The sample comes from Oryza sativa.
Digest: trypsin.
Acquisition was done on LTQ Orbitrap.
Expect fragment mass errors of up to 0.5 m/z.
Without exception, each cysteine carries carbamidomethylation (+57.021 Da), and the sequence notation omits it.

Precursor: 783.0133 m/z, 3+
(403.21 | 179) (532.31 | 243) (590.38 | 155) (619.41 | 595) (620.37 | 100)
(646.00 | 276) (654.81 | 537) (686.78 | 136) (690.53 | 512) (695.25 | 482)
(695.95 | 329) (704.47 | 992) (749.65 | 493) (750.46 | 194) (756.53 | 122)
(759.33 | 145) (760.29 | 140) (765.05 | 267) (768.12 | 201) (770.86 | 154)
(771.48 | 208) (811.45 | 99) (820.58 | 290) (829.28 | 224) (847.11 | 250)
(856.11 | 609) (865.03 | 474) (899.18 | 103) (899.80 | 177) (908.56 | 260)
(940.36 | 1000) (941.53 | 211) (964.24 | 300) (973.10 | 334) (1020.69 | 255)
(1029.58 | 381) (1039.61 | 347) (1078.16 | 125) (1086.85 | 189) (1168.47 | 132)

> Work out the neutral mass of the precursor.
The calculation (m/z − 1.00728) × 3 returns 2346.018 Da.

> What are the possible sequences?
NDKGEDTGFNTEVYSASEIDR
Est. probability: 99%

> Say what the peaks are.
[(940.36, "y8"), (704.47, "b13++"), (856.11, "b16-H2O++"), (619.41, "y5"), (654.81, "b12++"), (690.53, "y6"), (865.03, "b16++"), (1029.58, "b19++"), (1039.61, "y9"), (973.10, "b18++"), (964.24, "b18-H2O++ or b9"), (820.58, "b15-H2O++"), (646.00, "b12-H2O++"), (908.56, "b17++"), (1020.69, "b19-H2O++"), (532.31, "y4"), (829.28, "b15++"), (941.53, "y8 iso1"), (1086.85, "b20++"), (403.21, "y3"), (590.38, "b11++"), (759.33, "y7-H2O"), (1168.47, "y10"), (1078.16, "b20-H2O++"), (620.37, "y5 iso1")]

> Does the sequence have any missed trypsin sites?
1 in total, after K3.

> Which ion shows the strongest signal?
What appears at m/z 940.36 is y8, namely the last 8 residues (YSASEIDR), charge 1+.

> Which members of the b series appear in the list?
b11, b12, b13, b15, b16, b17, b18, b19 and b20.